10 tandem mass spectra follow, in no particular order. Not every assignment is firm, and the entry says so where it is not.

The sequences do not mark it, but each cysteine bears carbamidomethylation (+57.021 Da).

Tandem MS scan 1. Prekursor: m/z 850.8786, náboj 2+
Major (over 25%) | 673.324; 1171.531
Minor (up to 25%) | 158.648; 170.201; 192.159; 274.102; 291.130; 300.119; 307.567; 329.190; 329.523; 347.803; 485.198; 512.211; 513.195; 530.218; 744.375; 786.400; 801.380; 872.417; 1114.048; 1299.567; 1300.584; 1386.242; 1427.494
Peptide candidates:
1. SGEQGAP[Oxidation]GEAGAP[Oxidation]GPSGSR (prob. 0.35)
Marked peaks: y13 (1171.531), y7 (673.324), b6-H2O (512.211), b6 (530.218), b3 (274.102), y9 (801.380), y10 (872.417), internal P[Oxidation]GE (300.119), b6-NH3 (513.195)

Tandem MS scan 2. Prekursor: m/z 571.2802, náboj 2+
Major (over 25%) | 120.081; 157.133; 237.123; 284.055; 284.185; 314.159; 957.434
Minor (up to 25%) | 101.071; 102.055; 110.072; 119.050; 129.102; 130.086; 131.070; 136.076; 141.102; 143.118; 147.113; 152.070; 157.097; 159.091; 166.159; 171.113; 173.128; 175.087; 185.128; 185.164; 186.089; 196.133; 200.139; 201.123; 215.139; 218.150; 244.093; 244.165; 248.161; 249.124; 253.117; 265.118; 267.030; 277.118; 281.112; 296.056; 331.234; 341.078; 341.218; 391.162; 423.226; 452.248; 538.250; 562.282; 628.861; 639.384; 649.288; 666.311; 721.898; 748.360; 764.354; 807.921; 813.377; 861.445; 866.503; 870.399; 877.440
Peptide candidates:
1. TYLW[Oxidation]NAETK (prob. 0.35)
Marked peaks: a2 (237.123), y1-H2O (129.102), imm Y (136.076), y1 (147.113), y1-NH3 (130.086), y5 (562.282), b2 (265.118), y7 (877.440), imm E (102.055), y6 (764.354), y2 (248.161), imm W (159.091)

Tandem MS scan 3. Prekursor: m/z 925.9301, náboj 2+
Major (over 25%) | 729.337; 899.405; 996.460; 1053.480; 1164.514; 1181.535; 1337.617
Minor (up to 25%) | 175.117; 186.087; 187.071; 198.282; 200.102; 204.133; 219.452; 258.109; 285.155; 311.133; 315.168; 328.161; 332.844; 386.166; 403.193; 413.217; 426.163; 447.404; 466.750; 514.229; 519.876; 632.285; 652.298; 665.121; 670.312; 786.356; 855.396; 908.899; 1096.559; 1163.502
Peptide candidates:
1. GEAGAQGVQGPP[Oxidation]GPP[Oxidation]GEEGK (prob. 0.75)
Marked peaks: y11 (1053.480), y10 (996.460), y12-NH3 (1164.514), y7 (729.337), y14 (1337.617), y9 (899.405), y12 (1181.535), b8-H2O (652.298), y6 (632.285), b5 (386.166), y8 (786.356), b2 (187.071), internal AGAQ (328.161), y2 (204.133), internal QGV (285.155), y3-H2O (315.168), b10 (855.396), b8 (670.312), internal AQ (200.102), b6 (514.229), b3 (258.109), internal QG (186.087)

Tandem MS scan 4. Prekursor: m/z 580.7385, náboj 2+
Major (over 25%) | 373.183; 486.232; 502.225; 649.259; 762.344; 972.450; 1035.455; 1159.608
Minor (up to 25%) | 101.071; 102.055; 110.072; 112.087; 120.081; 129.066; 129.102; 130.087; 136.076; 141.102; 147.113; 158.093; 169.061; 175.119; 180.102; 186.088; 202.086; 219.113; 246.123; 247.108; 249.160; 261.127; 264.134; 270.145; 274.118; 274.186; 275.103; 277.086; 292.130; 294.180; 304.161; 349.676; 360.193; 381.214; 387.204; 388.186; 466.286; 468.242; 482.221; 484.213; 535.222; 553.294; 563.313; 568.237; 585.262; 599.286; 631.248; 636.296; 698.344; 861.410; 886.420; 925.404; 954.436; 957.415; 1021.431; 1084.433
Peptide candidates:
1. QYIM[Dioxidation]ECER (prob. 0.70)
Marked peaks: a2 (264.134), y1 (175.119), b2 (292.130), b3-NH3 (388.186), imm Y (136.076), b2-H2O (274.118), a1 (101.071), y1-NH3 (158.093), y2 (304.161), b2-NH3 (275.103), b3-H2O (387.204), imm E (102.055), b4 (568.237), imm R-NH3 (112.087)

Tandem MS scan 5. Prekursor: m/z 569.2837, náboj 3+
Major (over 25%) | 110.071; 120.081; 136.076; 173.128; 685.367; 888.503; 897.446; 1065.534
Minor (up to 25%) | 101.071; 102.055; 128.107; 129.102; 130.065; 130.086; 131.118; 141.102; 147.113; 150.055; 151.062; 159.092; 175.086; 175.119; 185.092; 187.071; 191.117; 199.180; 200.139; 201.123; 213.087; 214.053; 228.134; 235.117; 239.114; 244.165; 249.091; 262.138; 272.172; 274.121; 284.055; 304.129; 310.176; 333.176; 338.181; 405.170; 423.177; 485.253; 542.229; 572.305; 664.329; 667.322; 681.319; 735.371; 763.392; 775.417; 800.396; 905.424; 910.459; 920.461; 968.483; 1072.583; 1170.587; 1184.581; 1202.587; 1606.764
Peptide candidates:
1. VTW[Oxidation]THPAPDVTFYR (prob. 0.70)
Marked peaks: y9 (1065.534), imm H (110.071), y7 (897.446), imm Y (136.076), a2 (173.128), imm F (120.081), y5 (685.367), b2 (201.123), y1 (175.119), y13 (1606.764), imm W (159.092), y10 (1202.587), y10-H2O (1184.581), y2 (338.181), internal TH (239.114), internal PD (213.087), y3 (485.253), y8 (968.483), internal PD-CO (185.092), y6 (800.396), internal TW[Oxidation] (304.129), internal HP (235.117)

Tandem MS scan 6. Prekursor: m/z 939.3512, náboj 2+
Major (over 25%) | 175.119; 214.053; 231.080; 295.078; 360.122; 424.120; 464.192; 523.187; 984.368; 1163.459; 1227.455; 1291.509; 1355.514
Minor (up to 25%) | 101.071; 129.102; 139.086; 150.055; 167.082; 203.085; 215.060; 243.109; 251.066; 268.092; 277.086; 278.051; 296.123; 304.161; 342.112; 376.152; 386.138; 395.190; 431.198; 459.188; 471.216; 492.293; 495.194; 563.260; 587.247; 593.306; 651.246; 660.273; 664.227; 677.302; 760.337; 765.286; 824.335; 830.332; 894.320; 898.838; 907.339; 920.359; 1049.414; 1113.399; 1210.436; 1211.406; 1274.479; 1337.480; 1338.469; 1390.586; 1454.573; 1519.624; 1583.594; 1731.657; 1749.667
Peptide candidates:
1. MM[Dioxidation]EVQNECM[Oxidation]NVCER (prob. 0.65)
2. M[Dioxidation]MEVQNECM[Oxidation]NVCER (prob. 0.25)
Marked peaks (top candidate): b2 (295.078), y3 (464.192), b3 (424.120), y10 (1355.514), y9 (1227.455), b4 (523.187), y10-CH4SO (1291.509), y9-CH4SO (1163.459), y1 (175.119), y7 (984.368), a4 (495.194), y11 (1454.573), y4 (563.260), y8-CH4SO (1049.414), y8 (1113.399), y5 (677.302), y11-CH4SO (1390.586), y2 (304.161), y6 (824.335), y12-CH4SO (1519.624), b5 (651.246), b6 (765.286), y6-CH4SO (760.337), y9-NH3 (1210.436), internal QN (243.109), imm Q (101.071), internal EVQN (471.216), y5-NH3 (660.273)

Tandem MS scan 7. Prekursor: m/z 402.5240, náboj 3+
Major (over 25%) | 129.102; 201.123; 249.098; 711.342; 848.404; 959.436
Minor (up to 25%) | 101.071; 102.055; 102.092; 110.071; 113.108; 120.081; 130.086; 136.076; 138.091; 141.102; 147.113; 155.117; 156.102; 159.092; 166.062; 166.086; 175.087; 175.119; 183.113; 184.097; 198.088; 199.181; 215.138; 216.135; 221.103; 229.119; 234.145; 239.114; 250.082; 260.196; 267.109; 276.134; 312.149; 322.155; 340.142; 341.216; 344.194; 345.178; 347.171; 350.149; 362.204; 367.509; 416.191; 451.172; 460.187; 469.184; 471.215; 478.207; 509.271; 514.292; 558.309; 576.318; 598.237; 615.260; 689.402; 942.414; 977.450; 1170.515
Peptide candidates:
1. DLEHW[Oxidation]FQSK (prob. 0.75)
Marked peaks: a2 (201.123), y7-H2O (959.436), y6 (848.404), internal EH-H2O (249.098), y1-H2O (129.102), y5 (711.342), imm H (110.071), y2 (234.145), imm F (120.081), y1 (147.113), internal EH (267.109), internal EHW[Oxidation]-H2O (451.172), y4 (509.271), y7 (977.450), y1-NH3 (130.086), y3-NH3 (345.178), internal EHW[Oxidation] (469.184), y3-H2O (344.194), y3 (362.204), imm Q (101.071), internal W[Oxidation]F-CO (322.155), y6-NH3(2+) (416.191), b2 (229.119), internal W[Oxidation]F (350.149), b7-NH3(2+) (478.207), imm E (102.055), y2-H2O (216.135), b5-H2O(2+) (340.142), internal FQ (276.134), y5-H2O(2+) (347.171), internal EH-CO (239.114), imm W (159.092)

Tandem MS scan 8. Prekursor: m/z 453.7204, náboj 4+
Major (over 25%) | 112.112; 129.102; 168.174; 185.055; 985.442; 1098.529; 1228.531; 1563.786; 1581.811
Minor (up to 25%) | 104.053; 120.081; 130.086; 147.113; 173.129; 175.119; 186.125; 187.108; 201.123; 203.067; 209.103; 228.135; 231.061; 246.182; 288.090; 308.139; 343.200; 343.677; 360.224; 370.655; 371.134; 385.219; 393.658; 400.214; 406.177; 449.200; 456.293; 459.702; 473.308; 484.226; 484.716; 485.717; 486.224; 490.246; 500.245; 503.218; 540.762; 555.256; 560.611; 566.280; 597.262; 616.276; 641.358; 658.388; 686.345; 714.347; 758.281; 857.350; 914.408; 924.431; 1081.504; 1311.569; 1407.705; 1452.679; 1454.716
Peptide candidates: no confident match

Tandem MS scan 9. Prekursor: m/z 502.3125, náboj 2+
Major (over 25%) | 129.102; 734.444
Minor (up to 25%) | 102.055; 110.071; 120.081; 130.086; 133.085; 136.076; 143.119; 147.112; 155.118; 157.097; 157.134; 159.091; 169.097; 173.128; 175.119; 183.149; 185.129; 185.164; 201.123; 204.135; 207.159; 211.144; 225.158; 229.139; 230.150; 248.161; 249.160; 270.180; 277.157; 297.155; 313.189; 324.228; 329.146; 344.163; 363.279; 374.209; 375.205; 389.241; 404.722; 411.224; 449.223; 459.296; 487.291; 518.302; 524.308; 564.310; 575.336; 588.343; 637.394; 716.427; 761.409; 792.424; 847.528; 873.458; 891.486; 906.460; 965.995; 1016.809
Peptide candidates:
1. GVIPILYTK (prob. 0.99)
Modified residues: none
Precursor error: -0.9 ppm
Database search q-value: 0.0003
Marked peaks: y6 (734.444), a2 (129.102), internal IPI (324.228), y4 (524.308), internal IP-CO (183.149), internal IP (211.144), b2 (157.097), y3 (411.224), y1 (147.112), y2 (248.161), y5 (637.394), internal PILY (487.291), imm Y (136.076), b3 (270.180), y1-NH3 (130.086), y2-H2O (230.150), y7 (847.528), internal LY-CO (249.160), internal LY (277.157), y6-H2O (716.427)

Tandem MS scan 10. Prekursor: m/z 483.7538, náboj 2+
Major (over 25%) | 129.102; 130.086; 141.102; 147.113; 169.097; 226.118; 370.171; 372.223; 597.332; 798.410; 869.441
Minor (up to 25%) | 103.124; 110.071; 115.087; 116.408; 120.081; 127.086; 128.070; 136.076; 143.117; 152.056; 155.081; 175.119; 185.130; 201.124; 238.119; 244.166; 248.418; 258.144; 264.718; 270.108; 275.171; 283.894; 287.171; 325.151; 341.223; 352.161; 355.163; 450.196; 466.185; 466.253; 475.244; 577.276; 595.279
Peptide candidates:
1. PASNPQPQK (prob. 0.99)
Modified residues: none
Precursor error: +0.0 ppm
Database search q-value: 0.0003
Marked peaks: y3 (372.223), a2 (141.102), y1-H2O (129.102), y1 (147.113), b2 (169.097), internal PQ (226.118), y7 (798.410), y8 (869.441), y5 (597.332), y1-NH3 (130.086), b4 (370.171), precursor-NH3(2+) (475.244), y2-NH3 (258.144), b4-H2O (352.161), b3-H2O (238.119), b5-NH3 (450.196), b6-H2O (577.276), y2 (275.171), b6 (595.279)

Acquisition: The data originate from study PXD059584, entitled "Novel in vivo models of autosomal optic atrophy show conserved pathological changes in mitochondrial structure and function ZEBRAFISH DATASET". Sample from Danio rerio. The enzyme used for digestion was trypsin. Spectrometer: Q Exactive. Fragment m/z values are singly charged equivalents where a charge could be assigned, and as recorded otherwise.